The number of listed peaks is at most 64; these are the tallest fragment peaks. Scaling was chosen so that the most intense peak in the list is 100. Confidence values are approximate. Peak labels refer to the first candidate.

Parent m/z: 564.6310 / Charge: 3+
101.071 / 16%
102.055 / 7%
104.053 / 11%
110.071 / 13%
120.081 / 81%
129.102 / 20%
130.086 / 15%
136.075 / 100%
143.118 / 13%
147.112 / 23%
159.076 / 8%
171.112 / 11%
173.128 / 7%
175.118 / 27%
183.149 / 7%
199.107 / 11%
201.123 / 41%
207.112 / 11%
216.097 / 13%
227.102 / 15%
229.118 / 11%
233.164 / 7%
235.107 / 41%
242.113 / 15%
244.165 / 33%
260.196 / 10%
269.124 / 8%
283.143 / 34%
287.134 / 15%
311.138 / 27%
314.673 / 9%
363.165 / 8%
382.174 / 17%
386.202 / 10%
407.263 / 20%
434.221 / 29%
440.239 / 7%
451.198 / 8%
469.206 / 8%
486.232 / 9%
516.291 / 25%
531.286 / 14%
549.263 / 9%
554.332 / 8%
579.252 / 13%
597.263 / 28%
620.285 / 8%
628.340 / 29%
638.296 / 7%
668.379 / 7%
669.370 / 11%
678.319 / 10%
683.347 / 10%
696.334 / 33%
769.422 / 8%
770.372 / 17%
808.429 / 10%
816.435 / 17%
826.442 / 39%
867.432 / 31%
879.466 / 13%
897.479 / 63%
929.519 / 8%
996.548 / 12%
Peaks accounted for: y1 +K at 147.112 | y2 +I at 260.196 | y3 +F at 407.263 | y4 +F at 554.332 | y5 +N at 668.379 | y6 +T at 769.422 | y7 +G at 826.442 | y8 +A at 897.479 | y9 +V at 996.548 | b2 +FY at 311.138 | b3 +A at 382.174 | b4 +S at 469.206 | b5 +Q at 597.263 | b6 +V at 696.334 | y1-18 at 129.102 | y1-17 at 130.086 | y7-18 at 808.429 | y8-18 at 879.466 | y8-18^2 at 440.239 | b4-18 at 451.198 | b5-18 at 579.252 | b6-18 at 678.319 | a2 at 283.143 | internal VA-28 at 143.118 | internal AS at 159.076 | internal VA at 171.112 | internal YA-28 at 207.112 | internal SQ at 216.097 | internal YA at 235.107 | internal ASQ-18 at 269.124 | internal ASQ at 287.134 | internal TNF at 363.165 | internal ASQV at 386.202 | Q immonium at 101.071 | F immonium at 120.081 | Y immonium at 136.075
Top candidate: FYASQVVAGTNFFIK (firm)
Modified residues: none | Elemental formula: C82H118N18O21 | Error: -0.4 ppm | Share of listed intensity explained: 64% | Residues whose order the peaks leave open: F1-Y2

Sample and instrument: The sample was taken from Actinia fragacea. The sample: material: nematocysts; extract: SDT buffer protein extract, trypsin digest. Digestion: trypsin. Source instrument: Q Exactive HF.